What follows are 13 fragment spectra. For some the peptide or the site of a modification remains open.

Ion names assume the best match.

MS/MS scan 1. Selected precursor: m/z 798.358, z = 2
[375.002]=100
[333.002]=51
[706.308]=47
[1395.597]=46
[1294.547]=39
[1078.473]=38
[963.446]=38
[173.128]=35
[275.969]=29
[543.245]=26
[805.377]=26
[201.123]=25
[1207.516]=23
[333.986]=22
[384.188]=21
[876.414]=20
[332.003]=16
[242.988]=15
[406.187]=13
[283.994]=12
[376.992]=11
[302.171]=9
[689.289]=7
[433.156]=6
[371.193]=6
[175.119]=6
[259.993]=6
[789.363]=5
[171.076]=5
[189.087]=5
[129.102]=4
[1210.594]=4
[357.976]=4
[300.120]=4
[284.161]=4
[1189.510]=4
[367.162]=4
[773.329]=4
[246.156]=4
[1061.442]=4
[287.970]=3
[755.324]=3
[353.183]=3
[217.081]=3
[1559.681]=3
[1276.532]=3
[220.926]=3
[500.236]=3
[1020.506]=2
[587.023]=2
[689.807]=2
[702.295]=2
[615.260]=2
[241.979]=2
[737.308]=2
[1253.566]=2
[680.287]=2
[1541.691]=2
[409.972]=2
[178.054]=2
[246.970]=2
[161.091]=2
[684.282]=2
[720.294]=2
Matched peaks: 175.119 = y1; 246.156 = y2; 406.187 = y3; 543.245 = y4; 706.308 = y5; 805.377 = y6; 876.414 = y7; 963.446 = y8; 1078.473 = y9; 1207.516 = y10; 1294.547 = y11; 1395.597 = y12; 201.123 = b2; 302.171 = b3; 1061.442 = y9-NH3; 1189.510 = y10-H2O; 1276.532 = y11-H2O; 284.161 = b3-H2O; 371.193 = b4-H2O; 500.236 = b5-H2O; 615.260 = b6-H2O; 702.295 = b7-H2O; 773.329 = b8-H2O; 173.128 = a2; 161.091 = internal TS-CO; 171.076 = internal TS-H2O; 189.087 = internal TS; 217.081 = internal SE; 433.156 = internal TSED
First choice: SLTSEDSAVYHC[+57.0215]AR, probability 0.75; or another sequence or form, probability 0.25

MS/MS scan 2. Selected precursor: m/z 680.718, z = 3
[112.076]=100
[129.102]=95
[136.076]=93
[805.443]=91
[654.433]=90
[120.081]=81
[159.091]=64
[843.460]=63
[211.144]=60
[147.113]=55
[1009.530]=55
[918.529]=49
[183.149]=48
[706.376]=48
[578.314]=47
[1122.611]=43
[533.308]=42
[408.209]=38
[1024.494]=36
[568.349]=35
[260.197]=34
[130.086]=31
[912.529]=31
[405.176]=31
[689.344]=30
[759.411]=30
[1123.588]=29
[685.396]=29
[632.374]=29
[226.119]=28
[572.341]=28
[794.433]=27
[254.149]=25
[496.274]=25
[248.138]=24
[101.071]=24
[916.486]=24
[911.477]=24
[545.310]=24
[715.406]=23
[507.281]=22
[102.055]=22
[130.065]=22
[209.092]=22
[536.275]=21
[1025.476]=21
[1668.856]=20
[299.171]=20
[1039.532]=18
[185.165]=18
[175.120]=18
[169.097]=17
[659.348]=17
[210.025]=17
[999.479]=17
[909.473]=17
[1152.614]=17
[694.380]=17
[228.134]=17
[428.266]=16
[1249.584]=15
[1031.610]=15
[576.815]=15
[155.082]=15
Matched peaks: 147.113 = y1; 408.209 = y4; 507.281 = y5; 578.314 = y6; 706.376 = y7; 805.443 = y8; 918.529 = y9; 1031.610 = y10; 794.433 = y16++; 1009.530 = b10; 1122.611 = b11; 130.086 = y1-NH3; 689.344 = y7-NH3; 129.102 = a1; 226.119 = internal PAG; 299.171 = internal VQA; 101.071 = imm(Q); 102.055 = imm(E)
First choice: K[+27.9949]KPAGPSVSELIVQAVSSSK, probability 0.55; or KK[+27.9949]PAGPSVSELIVQAVSSSK, probability 0.30; or another sequence or form, probability 0.15

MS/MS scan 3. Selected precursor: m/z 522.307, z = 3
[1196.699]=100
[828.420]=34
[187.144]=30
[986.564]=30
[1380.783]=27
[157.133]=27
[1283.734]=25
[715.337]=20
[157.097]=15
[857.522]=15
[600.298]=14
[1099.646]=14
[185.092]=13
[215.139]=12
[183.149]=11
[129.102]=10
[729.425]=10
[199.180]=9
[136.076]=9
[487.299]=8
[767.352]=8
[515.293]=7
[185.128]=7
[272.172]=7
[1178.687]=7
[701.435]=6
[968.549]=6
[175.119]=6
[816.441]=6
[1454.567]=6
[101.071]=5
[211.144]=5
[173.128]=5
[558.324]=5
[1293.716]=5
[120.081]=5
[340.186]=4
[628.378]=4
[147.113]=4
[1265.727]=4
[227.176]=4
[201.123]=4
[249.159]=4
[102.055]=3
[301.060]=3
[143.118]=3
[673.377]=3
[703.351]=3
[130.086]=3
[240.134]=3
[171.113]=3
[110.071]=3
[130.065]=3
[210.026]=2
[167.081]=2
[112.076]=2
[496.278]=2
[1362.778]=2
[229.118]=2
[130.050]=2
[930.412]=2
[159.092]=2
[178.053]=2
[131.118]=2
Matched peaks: 175.119 = y1; 272.172 = y2; 515.293 = y4; 628.378 = y5; 729.425 = y6; 857.522 = y7; 986.564 = y8; 1099.646 = y9; 1196.699 = y10; 1283.734 = y11; 1380.783 = y12; 185.128 = b2; 968.549 = y8-H2O; 1178.687 = y10-H2O; 1265.727 = y11-H2O; 1362.778 = y12-H2O; 157.133 = a2; 157.097 = internal PS-CO; 167.081 = internal PS-H2O; 173.128 = internal IS-CO; 183.149 = internal LP-CO; 185.092 = internal PS; 187.144 = internal TI-CO; 201.123 = internal IS; 211.144 = internal LP; 215.139 = internal TI; 340.186 = internal PIE; 102.055 = imm(E)
First choice: ALPSPIEKTISK[+27.9949]PR, probability 0.75; or ALPSPIEKTIS[+27.9949]KPR, probability 0.10

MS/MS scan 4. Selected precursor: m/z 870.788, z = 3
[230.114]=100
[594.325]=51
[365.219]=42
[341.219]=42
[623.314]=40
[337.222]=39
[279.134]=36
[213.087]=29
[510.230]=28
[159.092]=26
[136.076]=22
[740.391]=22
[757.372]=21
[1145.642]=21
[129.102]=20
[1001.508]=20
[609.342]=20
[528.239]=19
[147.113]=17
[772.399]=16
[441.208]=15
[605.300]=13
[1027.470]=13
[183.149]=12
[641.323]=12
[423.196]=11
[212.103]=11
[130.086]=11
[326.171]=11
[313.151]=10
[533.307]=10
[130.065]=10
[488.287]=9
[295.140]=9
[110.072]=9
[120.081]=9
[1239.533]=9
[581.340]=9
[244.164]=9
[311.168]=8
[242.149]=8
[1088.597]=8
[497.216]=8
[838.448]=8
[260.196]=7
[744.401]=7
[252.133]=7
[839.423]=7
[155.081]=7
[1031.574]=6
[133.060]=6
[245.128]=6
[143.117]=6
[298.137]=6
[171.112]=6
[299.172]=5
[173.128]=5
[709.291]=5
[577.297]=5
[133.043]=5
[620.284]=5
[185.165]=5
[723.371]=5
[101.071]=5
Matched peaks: 147.113 = y1; 244.164 = y2; 341.219 = y3; 171.112 = y3++; 488.287 = y4; 1031.574 = y9; 1088.597 = y10; 1145.642 = y11; 1027.470 = b9; 1239.533 = b11; 620.284 = b11++; 129.102 = y1-H2O; 130.086 = y1-NH3; 120.081 = imm(F); 133.043 = imm(C(cam))
First choice: LKEC[+57.0215]PPC[+57.0215]AAPDLLGGPSVFIFPPK, probability 0.90

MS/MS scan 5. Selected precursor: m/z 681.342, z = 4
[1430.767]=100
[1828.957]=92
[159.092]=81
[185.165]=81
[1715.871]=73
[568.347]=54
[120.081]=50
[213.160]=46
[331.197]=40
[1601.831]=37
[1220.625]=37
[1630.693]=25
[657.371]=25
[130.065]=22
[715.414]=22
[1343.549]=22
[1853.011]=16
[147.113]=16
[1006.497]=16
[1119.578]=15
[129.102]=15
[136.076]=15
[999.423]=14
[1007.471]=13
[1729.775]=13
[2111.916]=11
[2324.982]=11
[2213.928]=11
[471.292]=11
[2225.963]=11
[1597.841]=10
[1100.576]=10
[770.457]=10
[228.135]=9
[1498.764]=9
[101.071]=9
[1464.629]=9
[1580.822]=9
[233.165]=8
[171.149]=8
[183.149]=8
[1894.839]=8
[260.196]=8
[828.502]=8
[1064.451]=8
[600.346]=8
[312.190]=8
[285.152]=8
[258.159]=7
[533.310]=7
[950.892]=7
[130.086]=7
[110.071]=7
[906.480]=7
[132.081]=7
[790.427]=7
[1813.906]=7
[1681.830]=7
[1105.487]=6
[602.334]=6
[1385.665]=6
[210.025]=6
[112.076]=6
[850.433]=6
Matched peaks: 147.113 = y1; 260.196 = y2; 471.292 = y4; 568.347 = y5; 715.414 = y6; 828.502 = y7; 1464.629 = b13; 1894.839 = b17; 129.102 = y1-H2O; 130.086 = y1-NH3; 1630.693 = b15-H2O; 1729.775 = b16-H2O; 110.071 = imm(H); 120.081 = imm(F)
First choice: EC[+57.0215]HKC[+57.0215]PAPNLE[+14.0157]GGPSVFIFPPNIK, probability 0.15; or E[+14.0157]C[+57.0215]HKC[+57.0215]PAPNLEGGPSVFIFPPNIK, probability 0.15; or EC[+57.0215]HK[+14.0157]C[+57.0215]PAPNLEGGPSVFIFPPNIK, probability 0.05; or another sequence or form, probability 0.65

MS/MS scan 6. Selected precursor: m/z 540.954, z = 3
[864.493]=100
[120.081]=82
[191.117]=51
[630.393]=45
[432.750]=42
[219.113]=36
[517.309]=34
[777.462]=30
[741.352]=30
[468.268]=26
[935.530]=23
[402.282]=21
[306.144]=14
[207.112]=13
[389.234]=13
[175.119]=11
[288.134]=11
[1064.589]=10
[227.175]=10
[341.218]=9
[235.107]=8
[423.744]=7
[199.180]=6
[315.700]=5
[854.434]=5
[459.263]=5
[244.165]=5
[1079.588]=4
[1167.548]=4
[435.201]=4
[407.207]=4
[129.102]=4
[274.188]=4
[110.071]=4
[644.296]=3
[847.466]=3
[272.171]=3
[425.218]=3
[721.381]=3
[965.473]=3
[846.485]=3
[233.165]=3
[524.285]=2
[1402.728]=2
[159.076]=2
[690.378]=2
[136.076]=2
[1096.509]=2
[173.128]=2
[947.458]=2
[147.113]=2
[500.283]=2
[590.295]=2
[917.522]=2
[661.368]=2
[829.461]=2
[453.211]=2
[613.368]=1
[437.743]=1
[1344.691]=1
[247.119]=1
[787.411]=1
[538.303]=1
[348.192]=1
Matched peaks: none
First choice: unassigned

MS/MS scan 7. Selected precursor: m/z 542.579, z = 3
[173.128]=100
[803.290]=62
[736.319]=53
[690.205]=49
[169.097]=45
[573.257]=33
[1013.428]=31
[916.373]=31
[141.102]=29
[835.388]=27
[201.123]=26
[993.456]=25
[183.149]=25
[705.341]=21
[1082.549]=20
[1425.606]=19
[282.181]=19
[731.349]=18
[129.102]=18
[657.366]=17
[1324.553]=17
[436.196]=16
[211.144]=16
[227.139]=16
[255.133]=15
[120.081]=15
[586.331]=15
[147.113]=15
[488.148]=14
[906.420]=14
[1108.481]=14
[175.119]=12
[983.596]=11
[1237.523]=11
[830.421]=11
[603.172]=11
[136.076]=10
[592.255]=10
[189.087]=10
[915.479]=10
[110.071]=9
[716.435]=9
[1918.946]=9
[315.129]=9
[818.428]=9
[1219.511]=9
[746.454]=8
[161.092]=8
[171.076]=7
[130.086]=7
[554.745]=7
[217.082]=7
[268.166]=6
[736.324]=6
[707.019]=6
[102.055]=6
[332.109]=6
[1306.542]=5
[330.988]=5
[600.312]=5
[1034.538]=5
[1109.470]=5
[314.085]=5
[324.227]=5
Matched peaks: 175.119 = y1; 436.196 = y3; 573.257 = y4; 736.319 = y5; 835.388 = y6; 906.420 = y7; 993.456 = y8; 1108.481 = y9; 554.745 = y9++; 1237.523 = y10; 1324.553 = y11; 1425.606 = y12; 201.123 = b2; 1219.511 = y10-H2O; 1306.542 = y11-H2O; 173.128 = a2; 332.109 = internal SED; 102.055 = imm(E); 110.071 = imm(H); 136.076 = imm(Y)
First choice: SLTSEDSAVYHC[+57.0215]TR, probability 0.75; or another sequence or form, probability 0.25

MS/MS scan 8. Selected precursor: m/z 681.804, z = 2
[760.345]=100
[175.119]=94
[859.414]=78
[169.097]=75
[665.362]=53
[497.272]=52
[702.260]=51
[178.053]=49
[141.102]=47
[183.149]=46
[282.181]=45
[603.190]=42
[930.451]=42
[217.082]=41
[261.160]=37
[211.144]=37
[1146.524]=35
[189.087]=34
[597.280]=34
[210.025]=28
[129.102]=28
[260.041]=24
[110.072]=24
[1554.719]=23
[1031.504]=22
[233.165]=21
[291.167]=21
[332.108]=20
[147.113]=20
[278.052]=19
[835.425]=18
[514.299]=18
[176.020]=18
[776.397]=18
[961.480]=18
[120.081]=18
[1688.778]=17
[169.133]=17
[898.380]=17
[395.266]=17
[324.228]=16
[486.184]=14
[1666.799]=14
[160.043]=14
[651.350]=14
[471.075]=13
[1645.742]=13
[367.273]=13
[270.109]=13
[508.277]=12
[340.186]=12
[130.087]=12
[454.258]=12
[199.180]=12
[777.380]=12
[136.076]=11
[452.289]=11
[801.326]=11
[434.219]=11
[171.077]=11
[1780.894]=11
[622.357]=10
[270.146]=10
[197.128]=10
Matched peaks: 175.119 = y1; 434.219 = y3; 597.280 = y4; 760.345 = y5; 859.414 = y6; 930.451 = y7; 1031.504 = y8; 1146.524 = y9; 217.082 = b2; 332.108 = b3; 486.184 = b5-H2O; 189.087 = a2; 136.076 = imm(Y)
First choice: TDDTAVYYC[+57.0215]VR, probability 0.99

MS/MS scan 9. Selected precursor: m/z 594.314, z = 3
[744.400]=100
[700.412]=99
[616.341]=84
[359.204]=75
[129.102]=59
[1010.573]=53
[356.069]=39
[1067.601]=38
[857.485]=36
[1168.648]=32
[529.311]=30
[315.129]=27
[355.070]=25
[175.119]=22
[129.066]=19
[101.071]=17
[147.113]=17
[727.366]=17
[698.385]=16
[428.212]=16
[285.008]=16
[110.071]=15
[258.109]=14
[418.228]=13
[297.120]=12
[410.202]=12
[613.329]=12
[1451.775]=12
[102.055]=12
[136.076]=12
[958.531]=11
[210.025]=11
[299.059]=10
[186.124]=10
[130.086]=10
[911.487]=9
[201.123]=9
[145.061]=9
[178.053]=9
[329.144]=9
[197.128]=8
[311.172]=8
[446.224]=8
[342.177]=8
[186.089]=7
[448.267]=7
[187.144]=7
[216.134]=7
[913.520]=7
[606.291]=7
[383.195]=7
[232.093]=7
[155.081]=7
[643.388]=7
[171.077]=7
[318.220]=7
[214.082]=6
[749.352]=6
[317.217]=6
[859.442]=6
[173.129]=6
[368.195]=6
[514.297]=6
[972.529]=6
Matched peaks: 175.119 = y1; 700.412 = y6; 913.520 = y9; 1010.573 = y10; 1067.601 = y11; 1168.648 = y12; 129.066 = b2; 258.109 = b3; 329.144 = b4; 101.071 = a2; 311.172 = internal PGGV; 102.055 = imm(E)
First choice: GAEAANVTGPGGVPVK[+57.0215]GSR, probability 0.70; or another sequence or form, probability 0.30

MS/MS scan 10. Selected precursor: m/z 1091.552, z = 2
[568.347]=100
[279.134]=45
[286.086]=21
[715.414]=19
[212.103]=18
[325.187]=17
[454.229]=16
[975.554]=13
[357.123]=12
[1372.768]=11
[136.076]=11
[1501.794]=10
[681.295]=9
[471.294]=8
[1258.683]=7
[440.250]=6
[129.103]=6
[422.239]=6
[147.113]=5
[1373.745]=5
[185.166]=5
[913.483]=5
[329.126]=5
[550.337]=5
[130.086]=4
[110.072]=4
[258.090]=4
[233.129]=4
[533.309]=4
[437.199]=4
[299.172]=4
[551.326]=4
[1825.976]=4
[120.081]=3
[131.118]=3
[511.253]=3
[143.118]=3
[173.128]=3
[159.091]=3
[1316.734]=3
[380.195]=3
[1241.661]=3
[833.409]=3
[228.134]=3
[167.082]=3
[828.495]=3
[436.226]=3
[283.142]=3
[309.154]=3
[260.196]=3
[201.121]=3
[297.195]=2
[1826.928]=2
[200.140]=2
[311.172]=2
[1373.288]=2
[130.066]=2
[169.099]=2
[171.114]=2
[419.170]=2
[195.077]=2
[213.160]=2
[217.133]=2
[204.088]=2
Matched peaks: 147.113 = y1; 260.196 = y2; 471.294 = y4; 568.347 = y5; 715.414 = y6; 828.495 = y7; 975.554 = y8; 1372.768 = y13; 1501.794 = y14; 1825.976 = y17; 913.483 = y17++; 286.086 = b2; 357.123 = b3; 681.295 = b6; 129.103 = y1-H2O; 130.086 = y1-NH3; 551.326 = y5-NH3; 258.090 = a2; 329.126 = a3; 169.099 = internal PA; 200.140 = internal NL-CO; 212.103 = internal PN; 228.134 = internal NL; 283.142 = internal APN; 309.154 = internal PPN; 325.187 = internal PNL; 422.239 = internal PPNI; 454.229 = internal PNLE; 511.253 = internal PNLEG; 120.081 = imm(F)
First choice: [+27.9949]-C[+57.0215]PAPNLEGGPSVFIFPPNIK, probability 0.90

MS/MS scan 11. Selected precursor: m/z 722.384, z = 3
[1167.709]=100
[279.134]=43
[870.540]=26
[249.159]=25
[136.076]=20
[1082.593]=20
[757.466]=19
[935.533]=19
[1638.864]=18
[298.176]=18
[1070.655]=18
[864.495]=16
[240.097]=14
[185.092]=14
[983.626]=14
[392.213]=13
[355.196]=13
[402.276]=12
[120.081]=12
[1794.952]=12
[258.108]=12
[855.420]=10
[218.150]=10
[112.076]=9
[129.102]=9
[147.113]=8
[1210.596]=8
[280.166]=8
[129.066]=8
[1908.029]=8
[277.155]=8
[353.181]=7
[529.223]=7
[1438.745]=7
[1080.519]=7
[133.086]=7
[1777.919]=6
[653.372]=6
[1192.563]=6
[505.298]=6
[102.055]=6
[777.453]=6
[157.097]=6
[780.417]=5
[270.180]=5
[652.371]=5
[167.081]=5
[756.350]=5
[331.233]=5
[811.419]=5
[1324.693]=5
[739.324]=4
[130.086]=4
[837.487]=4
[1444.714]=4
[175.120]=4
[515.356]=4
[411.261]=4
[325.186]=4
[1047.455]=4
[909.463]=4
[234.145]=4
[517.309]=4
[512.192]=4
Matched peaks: 175.120 = y1; 402.276 = y3; 517.309 = y4; 777.453 = y6; 864.495 = y7; 935.533 = y8; 1082.593 = y9; 1324.693 = y11; 1438.745 = y12; 1638.864 = y14; 1794.952 = y15; 1908.029 = y16; 258.108 = b2; 811.419 = y14-NH3++; 1777.919 = y15-NH3; 240.097 = b2-H2O; 353.181 = b3-H2O; 355.196 = b6-H2O++; 102.055 = a1; 120.081 = imm(F)
First choice: EQIK[+27.9949]SLNNQFASFIDKVR, probability 0.90

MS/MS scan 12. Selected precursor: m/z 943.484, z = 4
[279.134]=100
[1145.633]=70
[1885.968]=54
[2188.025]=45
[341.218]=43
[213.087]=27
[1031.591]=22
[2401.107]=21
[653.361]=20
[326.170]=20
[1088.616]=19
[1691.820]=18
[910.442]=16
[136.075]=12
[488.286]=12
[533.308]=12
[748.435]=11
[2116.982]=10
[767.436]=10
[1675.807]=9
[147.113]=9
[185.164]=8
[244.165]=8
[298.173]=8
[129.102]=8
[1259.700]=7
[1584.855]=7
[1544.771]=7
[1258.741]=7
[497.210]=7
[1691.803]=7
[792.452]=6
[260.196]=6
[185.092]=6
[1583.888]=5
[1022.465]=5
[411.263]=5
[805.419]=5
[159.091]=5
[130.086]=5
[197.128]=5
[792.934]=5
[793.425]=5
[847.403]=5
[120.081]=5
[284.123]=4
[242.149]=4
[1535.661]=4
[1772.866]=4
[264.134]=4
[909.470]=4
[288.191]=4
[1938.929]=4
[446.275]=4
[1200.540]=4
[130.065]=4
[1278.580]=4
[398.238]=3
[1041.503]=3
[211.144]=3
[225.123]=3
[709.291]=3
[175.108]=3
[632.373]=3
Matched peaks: 147.113 = y1; 244.165 = y2; 341.218 = y3; 488.286 = y4; 748.435 = y6; 1031.591 = y9; 1088.616 = y10; 1145.633 = y11; 1583.888 = y15; 792.452 = y15++; 1885.968 = y18; 197.128 = b2; 411.263 = b4; 653.361 = b6; 910.442 = b8; 1691.820 = b14; 2116.982 = b18; 2188.025 = b19; 129.102 = y1-H2O; 130.086 = y1-NH3; 185.092 = internal PS; 211.144 = internal PI; 213.087 = internal PD; 284.123 = internal APD; 326.170 = internal PDL; 120.081 = imm(F)
First choice: VPITQNPC[+57.0215]PPLK[+57.0215]EC[+57.0215]PPC[+57.0215]AAPDLLGGPSVFIFPPK, probability 0.60; or VPITQNPC[+57.0215]PPLKE[+57.0215]C[+57.0215]PPC[+57.0215]AAPDLLGGPSVFIFPPK, probability 0.10; or another sequence or form, probability 0.30

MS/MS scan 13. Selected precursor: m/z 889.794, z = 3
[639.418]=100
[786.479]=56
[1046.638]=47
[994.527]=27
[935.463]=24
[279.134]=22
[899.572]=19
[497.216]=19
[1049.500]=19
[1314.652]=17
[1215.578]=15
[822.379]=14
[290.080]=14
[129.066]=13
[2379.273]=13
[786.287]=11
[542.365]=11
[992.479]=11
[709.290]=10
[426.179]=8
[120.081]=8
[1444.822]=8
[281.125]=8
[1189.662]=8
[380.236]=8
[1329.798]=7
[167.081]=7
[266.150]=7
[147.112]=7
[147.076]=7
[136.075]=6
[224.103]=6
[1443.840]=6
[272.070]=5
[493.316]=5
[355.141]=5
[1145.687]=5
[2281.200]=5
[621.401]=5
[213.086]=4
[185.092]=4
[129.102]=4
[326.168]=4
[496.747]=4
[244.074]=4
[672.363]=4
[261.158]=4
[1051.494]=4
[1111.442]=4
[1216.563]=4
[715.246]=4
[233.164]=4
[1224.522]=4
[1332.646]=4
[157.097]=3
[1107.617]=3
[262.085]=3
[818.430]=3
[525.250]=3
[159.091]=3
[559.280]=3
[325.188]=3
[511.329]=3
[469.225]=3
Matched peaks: 147.112 = y1; 542.365 = y4; 639.418 = y5; 786.479 = y6; 899.572 = y7; 1046.638 = y8; 1145.687 = y9; 1329.798 = y11; 1443.840 = y13; 2281.200 = y21; 1189.662 = y22++; 290.080 = b2; 715.246 = b6; 786.287 = b7; 1111.442 = b10; 1224.522 = b11; 129.102 = y1-H2O; 272.070 = b2-H2O; 262.085 = a2; 157.097 = internal PS-CO; 167.081 = internal PS-H2O; 185.092 = internal PS; 213.086 = internal PD; 233.164 = internal FI-CO; 261.158 = internal FI; 325.188 = internal LGGP; 326.168 = internal PDL; 355.141 = internal C[+57.0215]PP; 426.179 = internal PPC[+57.0215]A; 493.316 = internal PPK[+57.0215]I; 497.216 = internal PPC[+57.0215]AA; 120.081 = imm(F)
First choice: EC[+57.0215]PPC[+57.0215]AAPDLLGGPSVFIFPPK[+57.0215]IK, probability 0.70; or another sequence or form, probability 0.30

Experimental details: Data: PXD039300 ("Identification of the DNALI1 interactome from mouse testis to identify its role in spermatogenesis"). Species sampled: Mus musculus. Anti-DNALI1 immunoprecipitation from mouse testis was analysed by LC-MS/MS to identify DNALI1-interacting proteins during spermatogenesis. Testis from Dnali1 knockout mice served as the negative control for the wild-type pull-down. Testis lysate immunoprecipitated with anti-DNALI1 antibody and protein A/G beads; eluates acetone-precipitated, trypsin-digested; nanoLC on C18 PepMap 25 cm column, 53 min gradient, Orbitrap Fusion, HCD data-dependent acquisition. Proteolytic enzyme: trypsin. These are deconvoluted peaks, so an ion of higher charge, the precursor included, can appear at its 1+ m/z.